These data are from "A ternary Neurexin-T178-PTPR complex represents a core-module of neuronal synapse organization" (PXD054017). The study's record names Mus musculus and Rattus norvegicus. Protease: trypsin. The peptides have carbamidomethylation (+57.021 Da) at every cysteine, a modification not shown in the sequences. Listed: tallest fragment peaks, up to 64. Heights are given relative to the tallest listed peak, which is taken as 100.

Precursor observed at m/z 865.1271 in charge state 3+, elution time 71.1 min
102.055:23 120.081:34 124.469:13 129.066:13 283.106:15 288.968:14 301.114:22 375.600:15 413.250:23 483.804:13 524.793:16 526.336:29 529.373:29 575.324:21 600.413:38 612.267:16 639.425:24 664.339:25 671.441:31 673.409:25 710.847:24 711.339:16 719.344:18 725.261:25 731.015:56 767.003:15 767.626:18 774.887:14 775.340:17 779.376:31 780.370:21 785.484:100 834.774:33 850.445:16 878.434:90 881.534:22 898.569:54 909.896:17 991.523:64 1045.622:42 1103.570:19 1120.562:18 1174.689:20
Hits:
1. LGEHNINVLEGDEQFINAAK[Formyl]IIK | speculative, 30%
2. LGEHNINVLEGDEQFINAAKIIK[Formyl] | speculative, 5%
Same sequence; the site is what is uncertain.
Measured neutral mass: 2592.359 Da
Peak identities, taking the likeliest candidate:
102.055 23 imm E
120.081 34 imm F
124.469 13 ?
129.066 13 ?
283.106 15 ?
288.968 14 ?
301.114 22 ?
375.600 15 ?
413.250 23 ?
483.804 13 ?
524.793 16 ?
526.336 29 ?
529.373 29 y4
575.324 21 ?
600.413 38 y5
612.267 16 ?
639.425 24 ?
664.339 25 b6
671.441 31 y6
673.409 25 ?
710.847 24 b13^2
711.339 16 ?
719.344 18 ?
725.261 25 ?
731.015 56 ?
767.003 15 ?
767.626 18 ?
774.887 14 ?
775.340 17 ?
779.376 31 ?
780.370 21 ?
785.484 100 y7
834.774 33 ?
850.445 16 y15-NH3^2
878.434 90 ?
881.534 22 y8-NH3
898.569 54 y8
909.896 17 ?
991.523 64 ?
1045.622 42 y9
1103.570 19 ?
1120.562 18 ?
1174.689 20 ?